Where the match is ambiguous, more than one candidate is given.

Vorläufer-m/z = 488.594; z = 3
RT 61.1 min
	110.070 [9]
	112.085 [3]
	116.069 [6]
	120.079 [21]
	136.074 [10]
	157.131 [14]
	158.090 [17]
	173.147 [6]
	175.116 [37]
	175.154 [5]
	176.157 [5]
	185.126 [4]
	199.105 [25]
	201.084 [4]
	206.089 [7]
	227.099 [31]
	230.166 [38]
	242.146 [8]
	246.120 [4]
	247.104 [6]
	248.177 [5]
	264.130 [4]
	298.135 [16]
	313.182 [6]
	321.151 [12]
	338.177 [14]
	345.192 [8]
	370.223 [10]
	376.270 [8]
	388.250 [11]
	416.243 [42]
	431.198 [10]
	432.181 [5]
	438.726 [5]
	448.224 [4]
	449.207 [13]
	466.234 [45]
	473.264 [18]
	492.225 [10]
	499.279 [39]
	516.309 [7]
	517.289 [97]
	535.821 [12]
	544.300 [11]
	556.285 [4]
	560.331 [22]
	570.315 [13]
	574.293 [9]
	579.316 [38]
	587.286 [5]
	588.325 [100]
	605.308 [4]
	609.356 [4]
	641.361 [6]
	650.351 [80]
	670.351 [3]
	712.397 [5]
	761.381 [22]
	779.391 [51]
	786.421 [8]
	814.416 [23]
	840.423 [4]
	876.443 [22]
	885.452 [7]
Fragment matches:
175.116  y1+ +R
338.177  y2+ +Y
466.234  y3+ +Q
579.316  y4+ +I
650.351  y5+ +A
779.391  y6+ +E
876.443  y7+ +P
438.726  y7++
416.243  b1+ +[TMT6plex]-W
517.289  b2+ +T
588.325  b3+ +A
814.416  b5+ +PE
885.452  b6+ +A
158.090  y1-NH3+
321.151  y2-NH3+
448.224  y3-H2O+
449.207  y3-NH3+
761.381  y6-H2O+
499.279  b2-H2O+
570.315  b3-H2O+
388.250  a1+
560.331  a3+
786.421  a5+
157.131  int. AI-CO
185.126  int. AI
199.105  int. PE-CO
201.084  int. EA
227.099  int. PE
242.146  int. IQ
298.135  int. APE
313.182  int. AIQ
112.085  immonium R-NH3
136.074  immonium Y
230.166  intact tag
Candidates, best first:
1. [TMT6plex]-WTAPEAIQYR | very strong, 99%
Molecular formula: C65[13C]4H103N16[15N]O18; Calculated monoisotopic mass: 1462.7772 Da; Matched intensity: 80%; Bond coverage: 9 of 9; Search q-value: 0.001; Neutral mass: 1462.760 Da; Order not shown by the fragments: none

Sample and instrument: The sample was sourced from Mus musculus. Recorded for this sample: run type: fraction series; material: striatum; mixed conditions: vehicle + L-dopa and sitagliptin + L-dopa; fraction: fraction 01. Digestion of the proteins employed trypsin. Acquisition: HCD on Orbitrap Exploris 240.